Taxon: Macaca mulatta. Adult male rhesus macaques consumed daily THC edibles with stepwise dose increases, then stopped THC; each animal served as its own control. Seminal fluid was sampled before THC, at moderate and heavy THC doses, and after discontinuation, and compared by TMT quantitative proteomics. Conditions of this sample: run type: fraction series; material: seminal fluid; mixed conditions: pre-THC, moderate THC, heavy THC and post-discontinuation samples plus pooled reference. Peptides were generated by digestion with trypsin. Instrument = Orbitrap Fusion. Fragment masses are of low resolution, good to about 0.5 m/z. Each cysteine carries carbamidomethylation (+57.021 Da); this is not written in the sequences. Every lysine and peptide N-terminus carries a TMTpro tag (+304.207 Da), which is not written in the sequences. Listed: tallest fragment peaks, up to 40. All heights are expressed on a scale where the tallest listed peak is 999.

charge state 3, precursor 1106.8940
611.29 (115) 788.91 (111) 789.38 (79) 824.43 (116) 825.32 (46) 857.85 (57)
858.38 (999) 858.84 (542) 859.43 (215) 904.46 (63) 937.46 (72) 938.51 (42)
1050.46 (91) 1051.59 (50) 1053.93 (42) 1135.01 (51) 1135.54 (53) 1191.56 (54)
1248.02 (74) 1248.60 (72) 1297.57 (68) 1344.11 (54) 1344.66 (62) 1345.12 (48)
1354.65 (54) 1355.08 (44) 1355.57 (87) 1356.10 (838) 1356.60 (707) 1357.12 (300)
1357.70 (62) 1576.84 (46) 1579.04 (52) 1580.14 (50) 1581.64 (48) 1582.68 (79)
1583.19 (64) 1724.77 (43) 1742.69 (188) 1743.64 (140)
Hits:
  YSENWEAITATGDPEHYLINVCK (confidence 90%)
Modified residues: only the fixed ones
Mass error: +2.3 ppm
Bond coverage: 7 of 22
What each peak is: 611.29 -> y2+; 824.43 -> y4+; 937.46 -> y5+; 1050.46 -> y6+; 1576.84 -> y10+; 788.91 -> y10++; 1297.57 -> b8+; 1742.69 -> b13+; 1053.93 -> b16++; 1135.01 -> b17++; 1191.56 -> b18++; 1248.02 -> b19++; 1354.65 -> b21++; 1724.77 -> b13-H2O+; 825.32 -> y4+ M+1; 938.51 -> y5+ M+1; 1051.59 -> y6+ M+1; 1743.64 -> b13+ M+1